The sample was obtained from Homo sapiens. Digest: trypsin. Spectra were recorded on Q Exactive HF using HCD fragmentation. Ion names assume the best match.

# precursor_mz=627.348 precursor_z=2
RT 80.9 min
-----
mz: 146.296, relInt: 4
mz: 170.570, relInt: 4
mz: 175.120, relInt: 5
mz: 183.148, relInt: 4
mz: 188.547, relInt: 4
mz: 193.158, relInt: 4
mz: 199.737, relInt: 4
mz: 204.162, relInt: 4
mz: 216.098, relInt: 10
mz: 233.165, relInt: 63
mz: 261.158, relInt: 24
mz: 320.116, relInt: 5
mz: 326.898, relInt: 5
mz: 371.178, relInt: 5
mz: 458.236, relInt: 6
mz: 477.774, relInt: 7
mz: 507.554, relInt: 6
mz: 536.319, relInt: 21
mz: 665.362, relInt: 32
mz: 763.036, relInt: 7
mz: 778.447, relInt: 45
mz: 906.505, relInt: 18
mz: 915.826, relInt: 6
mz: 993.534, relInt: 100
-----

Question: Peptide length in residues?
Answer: Number of residues: 10.

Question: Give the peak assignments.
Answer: y1 = 175.120, y4 = 536.319, y5 = 665.362, y6 = 778.447, y7 = 906.505, y8 = 993.534, b2 = 261.158, b4-H2O = 458.236, a2 = 233.165, internal-SQ = 216.098

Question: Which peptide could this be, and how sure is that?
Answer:
1. FLSQLEITFR: 99%

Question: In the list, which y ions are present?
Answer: y1, y4, y5, y6, y7 and y8.

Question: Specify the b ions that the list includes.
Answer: b2.